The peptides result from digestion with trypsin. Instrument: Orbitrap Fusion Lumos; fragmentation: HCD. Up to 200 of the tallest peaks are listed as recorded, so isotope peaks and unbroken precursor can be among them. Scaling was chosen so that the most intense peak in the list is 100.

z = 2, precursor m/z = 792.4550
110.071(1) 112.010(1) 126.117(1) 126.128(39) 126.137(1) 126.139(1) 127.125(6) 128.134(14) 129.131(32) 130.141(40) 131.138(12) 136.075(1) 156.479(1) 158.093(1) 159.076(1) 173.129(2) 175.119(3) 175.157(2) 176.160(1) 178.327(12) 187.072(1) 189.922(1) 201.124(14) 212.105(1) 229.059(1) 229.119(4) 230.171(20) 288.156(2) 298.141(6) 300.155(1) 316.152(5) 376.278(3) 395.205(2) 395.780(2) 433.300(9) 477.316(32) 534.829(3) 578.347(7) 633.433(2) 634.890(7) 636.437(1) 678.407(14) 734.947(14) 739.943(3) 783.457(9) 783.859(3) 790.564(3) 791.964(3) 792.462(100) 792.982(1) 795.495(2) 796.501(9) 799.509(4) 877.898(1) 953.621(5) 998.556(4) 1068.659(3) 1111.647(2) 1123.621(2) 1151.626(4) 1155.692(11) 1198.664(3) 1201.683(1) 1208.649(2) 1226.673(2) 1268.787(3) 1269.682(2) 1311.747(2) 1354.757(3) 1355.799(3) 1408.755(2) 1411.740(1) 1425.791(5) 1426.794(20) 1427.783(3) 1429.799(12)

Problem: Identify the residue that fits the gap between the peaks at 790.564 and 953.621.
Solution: Observed 163.057, residue mass 163.063, matched to tyrosine (Y).

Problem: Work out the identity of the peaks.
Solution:
376.278 y1+ +K[+229.1629]
433.300 y2+ +G
790.564 y3+ +K[+229.1629]
953.621 y4+ +Y
1068.659 y5+ +D
534.829 y5++
1155.692 y6+ +S
578.347 y6++
1268.787 y7+ +L
634.890 y7++
1355.799 y8+ +S
678.407 y8++
734.947 y9++ +I
229.119 b2+ +DI
316.152 b3+ +S
1151.626 b8+
1208.649 b9+ +G
298.141 b3-H2O+
201.124 a2+
288.156 a3+
1123.621 a8+
783.457 precursor-H2O++
792.462 precursor++
136.075 imm(Y)
230.171 tag ion
126.117 reporter
126.128 reporter
126.137 reporter
127.125 reporter
128.134 reporter
129.131 reporter
130.141 reporter
131.138 reporter

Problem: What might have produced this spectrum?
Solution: DISLSDYK[+229.1629]GK[+229.1629]
How sure: 99%
Competing matches: none

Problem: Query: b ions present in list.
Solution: b2, b3, b8 and b9.